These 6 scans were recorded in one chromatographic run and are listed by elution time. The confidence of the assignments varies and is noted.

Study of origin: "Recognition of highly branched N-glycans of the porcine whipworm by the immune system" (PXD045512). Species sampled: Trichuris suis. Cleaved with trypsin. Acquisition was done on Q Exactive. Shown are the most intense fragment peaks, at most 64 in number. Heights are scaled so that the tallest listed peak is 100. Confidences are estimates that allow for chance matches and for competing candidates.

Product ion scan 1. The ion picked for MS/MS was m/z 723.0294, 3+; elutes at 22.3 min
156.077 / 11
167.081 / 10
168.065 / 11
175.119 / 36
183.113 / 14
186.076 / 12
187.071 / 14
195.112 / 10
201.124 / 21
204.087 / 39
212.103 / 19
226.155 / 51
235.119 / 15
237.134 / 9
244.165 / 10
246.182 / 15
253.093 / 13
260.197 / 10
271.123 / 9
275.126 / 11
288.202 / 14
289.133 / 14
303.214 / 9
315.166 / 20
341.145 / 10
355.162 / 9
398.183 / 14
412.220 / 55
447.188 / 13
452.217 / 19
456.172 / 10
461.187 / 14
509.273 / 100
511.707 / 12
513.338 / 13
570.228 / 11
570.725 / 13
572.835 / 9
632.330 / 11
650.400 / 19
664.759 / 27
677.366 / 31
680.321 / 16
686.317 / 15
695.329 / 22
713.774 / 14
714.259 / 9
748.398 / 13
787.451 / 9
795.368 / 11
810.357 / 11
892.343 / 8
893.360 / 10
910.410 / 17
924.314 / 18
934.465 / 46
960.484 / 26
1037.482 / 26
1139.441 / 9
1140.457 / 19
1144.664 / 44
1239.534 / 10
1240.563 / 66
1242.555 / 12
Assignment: C(cam)KHDENHTPLFHHGPVLK at M+1 (prob. 90%)
Matched intensity: 12%
Residues the ladder does not order: C1-K2, H3-H7, P9-F11, G14-V16, L17-K18
Matched peaks:
- y2, 260.197
- y5, 513.338
- y6, 650.400
- y7, 787.451
- y10, 1144.664
- y10++, 572.835
- b2, 289.133
- b7++, 461.187
- b8++, 511.707
- b2-H2O, 271.123

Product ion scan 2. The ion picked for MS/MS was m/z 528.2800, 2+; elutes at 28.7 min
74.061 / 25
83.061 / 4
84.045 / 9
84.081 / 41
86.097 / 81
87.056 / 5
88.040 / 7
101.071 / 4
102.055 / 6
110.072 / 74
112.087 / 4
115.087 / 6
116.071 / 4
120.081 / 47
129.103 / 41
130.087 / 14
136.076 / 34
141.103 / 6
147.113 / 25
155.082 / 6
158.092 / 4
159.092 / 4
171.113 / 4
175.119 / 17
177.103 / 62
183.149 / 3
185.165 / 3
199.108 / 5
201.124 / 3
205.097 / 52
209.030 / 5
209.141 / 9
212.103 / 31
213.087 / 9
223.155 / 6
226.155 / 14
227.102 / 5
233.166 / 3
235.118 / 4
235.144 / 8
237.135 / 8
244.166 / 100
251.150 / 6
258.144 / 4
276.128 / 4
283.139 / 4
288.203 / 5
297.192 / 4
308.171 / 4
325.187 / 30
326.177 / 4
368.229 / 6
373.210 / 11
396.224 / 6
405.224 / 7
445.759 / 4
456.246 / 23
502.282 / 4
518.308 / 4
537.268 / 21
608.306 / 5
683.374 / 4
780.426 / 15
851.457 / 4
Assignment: GFAPNIPDPK (prob. 99%)
Matched intensity: 65%
Residues the ladder does not order: G1-F2, N5-I6, P7-D8
Matched peaks:
- y1, 147.113
- y2, 244.166
- y4, 456.246
- y6, 683.374
- y7, 780.426
- y8, 851.457
- b2, 205.097
- y1-H2O, 129.103
- y1-NH3, 130.087
- y2-H2O, 226.155
- a2, 177.103
- int. PN, 212.103
- int. PD, 213.087
- int. APN, 283.139
- int. PNI, 325.187
- int. APNI, 396.224
- int. PNIPD, 537.268
- K-NH3 immonium, 84.081
- L/I immonium, 86.097
- N immonium, 87.056
- D immonium, 88.040
- F immonium, 120.081

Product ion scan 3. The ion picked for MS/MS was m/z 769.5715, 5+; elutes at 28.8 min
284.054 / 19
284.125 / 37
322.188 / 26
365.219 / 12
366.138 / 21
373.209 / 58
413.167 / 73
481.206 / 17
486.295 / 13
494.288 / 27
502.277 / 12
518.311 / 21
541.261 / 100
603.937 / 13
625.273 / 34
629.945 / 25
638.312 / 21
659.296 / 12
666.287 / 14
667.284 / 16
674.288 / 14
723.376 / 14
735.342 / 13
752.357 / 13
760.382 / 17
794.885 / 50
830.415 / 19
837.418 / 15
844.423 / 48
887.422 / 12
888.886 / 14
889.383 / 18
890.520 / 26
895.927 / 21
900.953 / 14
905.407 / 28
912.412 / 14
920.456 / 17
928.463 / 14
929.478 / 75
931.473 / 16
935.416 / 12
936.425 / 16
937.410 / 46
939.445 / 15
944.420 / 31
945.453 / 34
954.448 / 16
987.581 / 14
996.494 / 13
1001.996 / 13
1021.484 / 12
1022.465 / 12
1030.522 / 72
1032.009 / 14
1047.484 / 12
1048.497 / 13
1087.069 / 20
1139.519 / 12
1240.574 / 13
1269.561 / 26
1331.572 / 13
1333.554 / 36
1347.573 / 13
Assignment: IAHAC(cam)GLHADRN(deam)LTGVLGIPGEEKPPPM(ox)C(cam)GHC(cam)SFK (prob. 65%)
Matched peaks:
- y11, 1333.554
- y11++, 667.284
- y15++, 888.886
- y16++, 937.410
- y16+++, 625.273
- y18++, 1022.465
- b3, 322.188
- b9, 931.473
- b15++, 794.885
- b16++, 844.423
- b17++, 900.953
- b18++, 929.478
- y11-CH4SO, 1269.561
- y16-CH4SO++, 905.407
- b18-H2O++, 920.456
- int. PGE, 284.125
- int. PGEE, 413.167
- int. PGEEK, 541.261
- y15++ isotope, 889.383

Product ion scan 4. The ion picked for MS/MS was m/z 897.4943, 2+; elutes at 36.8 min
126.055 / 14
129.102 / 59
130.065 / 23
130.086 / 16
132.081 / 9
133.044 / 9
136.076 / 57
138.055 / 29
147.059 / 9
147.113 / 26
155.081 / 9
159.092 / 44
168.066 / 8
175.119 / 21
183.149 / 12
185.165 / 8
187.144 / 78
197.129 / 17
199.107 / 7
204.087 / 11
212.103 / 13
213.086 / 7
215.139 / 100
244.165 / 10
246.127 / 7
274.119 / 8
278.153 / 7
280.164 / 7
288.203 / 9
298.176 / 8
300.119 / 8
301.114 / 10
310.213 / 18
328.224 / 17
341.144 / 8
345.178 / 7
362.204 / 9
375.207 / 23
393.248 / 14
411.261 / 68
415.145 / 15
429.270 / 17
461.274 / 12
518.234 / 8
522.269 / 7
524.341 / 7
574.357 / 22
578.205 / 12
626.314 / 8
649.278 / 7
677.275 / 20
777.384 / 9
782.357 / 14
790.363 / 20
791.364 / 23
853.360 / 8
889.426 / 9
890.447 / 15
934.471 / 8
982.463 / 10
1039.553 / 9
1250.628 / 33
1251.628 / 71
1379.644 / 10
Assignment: TILTIPDSDYVLVQSK at M+2 (prob. 99%)
Matched intensity: 57%
Protein: PurE domain-containing protein (M513_04951, A0A085NP07)
Organism: Trichuris suis
Residues the ladder does not order: T1-I2, P6-V11, Q14-S15
Matched peaks:
- y1, 147.113
- y3, 362.204
- y4, 461.274
- y5, 574.357
- y11, 1250.628
- b2, 215.139
- b3, 328.224
- b4, 429.270
- y1-H2O, 129.102
- y1-NH3, 130.086
- y3-NH3, 345.178
- b2-H2O, 197.129
- b3-H2O, 310.213
- b4-H2O, 411.261
- b5-H2O, 524.341
- a2, 187.144
- int. PD, 213.086
- int. PDS, 300.119
- int. PDSD, 415.145
- int. PDSDYV, 677.275
- Y immonium, 136.076
- y11 isotope, 1251.628

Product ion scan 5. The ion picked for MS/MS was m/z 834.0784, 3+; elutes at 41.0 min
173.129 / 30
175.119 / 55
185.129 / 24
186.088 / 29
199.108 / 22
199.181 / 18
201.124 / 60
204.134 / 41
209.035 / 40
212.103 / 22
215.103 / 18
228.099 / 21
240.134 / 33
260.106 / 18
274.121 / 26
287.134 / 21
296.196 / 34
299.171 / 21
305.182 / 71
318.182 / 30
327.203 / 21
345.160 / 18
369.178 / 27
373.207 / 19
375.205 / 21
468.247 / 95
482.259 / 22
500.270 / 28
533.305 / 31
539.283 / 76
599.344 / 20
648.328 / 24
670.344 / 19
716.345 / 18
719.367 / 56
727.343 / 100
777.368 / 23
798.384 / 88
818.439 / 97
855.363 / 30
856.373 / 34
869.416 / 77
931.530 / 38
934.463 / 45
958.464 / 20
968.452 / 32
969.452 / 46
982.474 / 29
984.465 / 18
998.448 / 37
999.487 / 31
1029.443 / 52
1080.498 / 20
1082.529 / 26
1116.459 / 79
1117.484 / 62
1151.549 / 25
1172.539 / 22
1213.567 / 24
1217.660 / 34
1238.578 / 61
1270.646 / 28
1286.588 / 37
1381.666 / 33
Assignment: LSIADVATGSLGQGLSC(cam)AAGMAYTGK at M+1 (prob. 98%)
Matched intensity: 38%
Protein: transketolase (M513_08991, A0A085LYV6)
Organism: Trichuris suis
Residues the ladder does not order: L1-S2, I3-D5, A7-Q13, L15-S16, G20-M21, G25-K26
Matched peaks:
- y2, 204.134
- y3, 305.182
- y4, 468.247
- y5, 539.283
- y7, 727.343
- y8, 798.384
- y9, 869.416
- y10, 1029.443
- y13, 1286.588
- b2, 201.124
- b5, 500.270
- b6, 599.344
- b14, 1270.646
- b3-H2O, 296.196
- b5-H2O, 482.259
- a2, 173.129
- int. AGM, 260.106
- int. LGQ, 299.171

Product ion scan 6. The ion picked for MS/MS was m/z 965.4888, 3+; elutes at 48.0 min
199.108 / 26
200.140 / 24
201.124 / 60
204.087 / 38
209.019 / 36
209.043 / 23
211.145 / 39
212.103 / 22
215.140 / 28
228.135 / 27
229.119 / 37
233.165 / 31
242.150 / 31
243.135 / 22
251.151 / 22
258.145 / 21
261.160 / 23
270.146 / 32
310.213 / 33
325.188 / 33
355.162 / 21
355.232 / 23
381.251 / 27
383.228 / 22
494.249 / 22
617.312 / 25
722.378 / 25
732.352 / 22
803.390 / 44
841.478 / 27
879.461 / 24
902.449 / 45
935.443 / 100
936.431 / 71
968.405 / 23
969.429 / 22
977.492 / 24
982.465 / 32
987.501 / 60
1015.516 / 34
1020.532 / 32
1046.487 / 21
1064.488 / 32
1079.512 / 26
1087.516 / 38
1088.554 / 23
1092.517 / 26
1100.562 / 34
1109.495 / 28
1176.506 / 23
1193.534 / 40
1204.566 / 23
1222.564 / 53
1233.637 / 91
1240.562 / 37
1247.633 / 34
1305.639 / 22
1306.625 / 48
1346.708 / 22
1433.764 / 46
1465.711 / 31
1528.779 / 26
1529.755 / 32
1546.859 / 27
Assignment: TRENMLLELFVQIIQ(deam)EPC(cam)FDQLR at M+1 (prob. 65%)
Matched peaks:
- y7, 935.443
- y8, 1064.488
- y9, 1193.534
- y10, 1306.625
- b8, 987.501
- b8++, 494.249
- b9, 1100.562
- b10, 1247.633
- b11, 1346.708
- y8-H2O, 1046.487
- y9-NH3, 1176.506
- y12-H2O, 1529.755
- int. QII, 355.232